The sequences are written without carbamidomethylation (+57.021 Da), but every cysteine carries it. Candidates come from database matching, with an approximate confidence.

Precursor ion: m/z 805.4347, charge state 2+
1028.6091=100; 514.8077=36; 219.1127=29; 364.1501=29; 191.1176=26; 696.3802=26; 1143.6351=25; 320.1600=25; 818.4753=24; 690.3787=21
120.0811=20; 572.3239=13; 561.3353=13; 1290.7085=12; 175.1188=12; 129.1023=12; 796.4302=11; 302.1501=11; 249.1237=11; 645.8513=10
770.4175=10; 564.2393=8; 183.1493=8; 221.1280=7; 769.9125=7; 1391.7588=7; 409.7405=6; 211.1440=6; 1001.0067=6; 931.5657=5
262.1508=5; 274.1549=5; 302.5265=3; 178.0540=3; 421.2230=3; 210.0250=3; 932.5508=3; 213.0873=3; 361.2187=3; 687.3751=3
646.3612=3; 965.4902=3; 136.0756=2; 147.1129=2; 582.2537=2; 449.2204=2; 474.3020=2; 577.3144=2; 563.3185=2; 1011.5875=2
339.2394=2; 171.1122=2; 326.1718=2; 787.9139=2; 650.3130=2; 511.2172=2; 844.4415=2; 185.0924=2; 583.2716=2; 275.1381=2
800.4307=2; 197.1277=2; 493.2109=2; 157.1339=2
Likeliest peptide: AFTFDPIKESIVSR (confidence 99%)
Elemental formula: C74H116N18O22 | Error: +2.3 ppm | Intensity explained: 89% | Bond coverage: 13 of 13 | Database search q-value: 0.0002 | Residues the ladder does not order: none
What each peak is: y1 175.1188, y2 262.1508, y3 361.2187, y4 474.3020, y5 561.3353, y6 690.3787, y7 818.4753, y7++ 409.7405, y8 931.5657, y9 1028.6091, y9++ 514.8077, y10 1143.6351, y10++ 572.3239, y11 1290.7085, y11++ 645.8513, y12 1391.7588, y12++ 696.3802, y13++ 769.9125, b2 219.1127, b3 320.1600, b5 582.2537, y9-NH3 1011.5875, y10-H2O++ 563.3185, y12-H2O++ 687.3751, b3-H2O 302.1501, b4-H2O 449.2204, b5-H2O 564.2393, a2 191.1176, precursor-H2O++ 796.4302, internal PI-CO 183.1493, internal DP-CO 185.0924, internal PI 211.1440, internal DP 213.0873, internal FT-CO 221.1280, internal FT 249.1237, internal DPI 326.1718, internal PIK 339.2394, internal TFD 364.1501, internal FTFD 511.2172, F immonium 120.0811, y13++ M+1 770.4175

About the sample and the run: Proteolytic enzyme: trypsin. For these measurements the instrument was Q Exactive HF.